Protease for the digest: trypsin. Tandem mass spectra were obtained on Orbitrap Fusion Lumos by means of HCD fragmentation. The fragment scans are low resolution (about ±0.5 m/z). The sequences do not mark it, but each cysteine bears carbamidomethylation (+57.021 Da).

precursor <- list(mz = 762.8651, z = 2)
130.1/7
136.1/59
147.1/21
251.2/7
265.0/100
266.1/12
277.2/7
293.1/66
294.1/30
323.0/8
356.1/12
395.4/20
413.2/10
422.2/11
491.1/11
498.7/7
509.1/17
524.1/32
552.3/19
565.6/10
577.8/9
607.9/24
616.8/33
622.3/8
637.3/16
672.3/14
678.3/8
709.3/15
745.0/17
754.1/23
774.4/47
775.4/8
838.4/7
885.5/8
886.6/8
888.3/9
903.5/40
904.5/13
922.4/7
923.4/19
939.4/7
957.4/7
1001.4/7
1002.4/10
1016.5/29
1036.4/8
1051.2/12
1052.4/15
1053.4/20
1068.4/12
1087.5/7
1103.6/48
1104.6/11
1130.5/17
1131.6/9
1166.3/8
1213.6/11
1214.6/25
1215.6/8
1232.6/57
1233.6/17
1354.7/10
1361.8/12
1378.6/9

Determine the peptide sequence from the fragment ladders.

The precursor m/z of 762.8651 at charge 2+ translates to a neutral mass of 1523.716 Da.

The y-ion series, read from the C-terminus, with a start of 19.018 (water plus a proton):
y1 147.1: +128.1 = K/Q
y3 395.4: +248.3 = a gap that could be F + T, or M(+15.99) + T
y4 524.1: +128.7 = E
y5 637.3: +113.2 = L/I
y6 774.4: +137.1 = H
y7 903.5: +129.1 = E
y8 1016.5: +113.0 = L/I
y9 1103.6: +87.1 = S
y10 1232.6: +129.0 = E
y11 1361.8: +129.2 = E
Spacing between the final y ion and MH+: 162.9 = Y

Reading the b ions from the N-terminus, with a proton (1.007) as the start:
b2 293.1: +292.1 = a gap that could be E + Y
b3 422.2: +129.1 = E
b4 509.1: +86.9 = S
b5 622.3: +113.2 = L/I
b7 888.3: +266.0 = a gap that could be E + H
b8 1001.4: +113.1 = L/I
b9 1130.5: +129.1 = E
b11 1378.6: +248.1 = a gap that could be F + T, or M(+15.99) + T
Whole peptide (MH+, less water) minus the last b ion: 128.1 = K/Q

These singly charged ions give only part of the sequence: YEESLEHLE(248.1 Da)(K/Q). Read L as L or I.

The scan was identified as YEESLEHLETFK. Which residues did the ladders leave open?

248.1 = TF (calculated 248.116)
Total: 1523.714 Da calculated, 1523.716 Da from the precursor.

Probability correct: 99%
Annotation:
y1-NH3	130.1
y1	147.1
a2	265.0
y2-NH3	277.2
b2	293.1
y3	395.4
b3	422.2
b4-H2O	491.1
b4	509.1
y4	524.1
y9++	552.3
y10++	616.8
b5	622.3
y5	637.3
y11-H2O++	672.3
p-H2O++	754.1
y6	774.4
y6 M+1	775.4
y7-H2O	885.5
b7	888.3
y7	903.5
y7 M+1	904.5
b8	1001.4
y8	1016.5
y9	1103.6
y9 M+1	1104.6
b9	1130.5
b9 M+1	1131.6
b10-H2O	1213.6
y10-H2O	1214.6
y10-H2O M+1	1215.6
y10	1232.6
y10 M+1	1233.6
y11	1361.8
b11	1378.6